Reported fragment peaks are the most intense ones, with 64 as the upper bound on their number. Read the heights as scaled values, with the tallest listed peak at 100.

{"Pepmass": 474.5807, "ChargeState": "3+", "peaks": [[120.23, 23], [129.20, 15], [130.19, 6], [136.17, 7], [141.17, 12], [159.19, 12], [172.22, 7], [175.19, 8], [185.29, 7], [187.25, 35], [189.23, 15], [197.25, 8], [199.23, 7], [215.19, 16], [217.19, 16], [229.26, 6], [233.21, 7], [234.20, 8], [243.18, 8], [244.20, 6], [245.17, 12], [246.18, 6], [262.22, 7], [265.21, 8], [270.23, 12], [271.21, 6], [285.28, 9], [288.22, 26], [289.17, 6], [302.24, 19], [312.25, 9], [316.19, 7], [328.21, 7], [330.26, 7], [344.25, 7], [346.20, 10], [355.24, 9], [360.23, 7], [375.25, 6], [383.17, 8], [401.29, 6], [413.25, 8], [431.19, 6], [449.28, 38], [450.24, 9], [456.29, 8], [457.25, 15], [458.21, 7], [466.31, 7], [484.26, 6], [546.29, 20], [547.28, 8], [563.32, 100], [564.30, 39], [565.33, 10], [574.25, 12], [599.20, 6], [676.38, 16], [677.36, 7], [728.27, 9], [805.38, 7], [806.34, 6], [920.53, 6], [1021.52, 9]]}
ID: ADTLTDEINFLR(me)
Probability correct: 0.90
Competing matches: none close
Modifications: methylation on R12; Molecular formula: C62H100N16O22; Monoisotopic mass: 1420.7198 Da; Error: +0.3 ppm; Share of listed intensity explained: 53%; Backbone bonds with an ion: 10 of 11; Observed mass: 1420.720 Da; Residues whose order the peaks leave open: A1-D2
Ion assignments:
- 189.23: y1
- 302.24: y2
- 449.28: y3
- 563.32: y4
- 676.38: y5
- 805.38: y6
- 920.53: y7
- 1021.52: y8
- 187.25: b2
- 288.22: b3
- 401.29: b4
- 172.22: y1-NH3
- 285.28: y2-NH3
- 546.29: y4-NH3
- 383.17: b4-H2O
- 484.26: b5-H2O
- 120.23: imm(F)
- 450.24: y3 iso1
- 547.28: y4-NH3 iso1
- 564.30: y4 iso1
- 677.36: y5 iso1

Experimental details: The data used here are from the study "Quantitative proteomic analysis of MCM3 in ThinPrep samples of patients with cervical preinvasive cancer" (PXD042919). Organism of origin: Homo sapiens. Experimental condition: material: cervical cytology cells (ThinPrep liquid-based sample); method: Orbitrap Fusion Lumos, DDA. Digestion: trypsin. Low-resolution MS/MS; allow 0.5 m/z on fragment masses.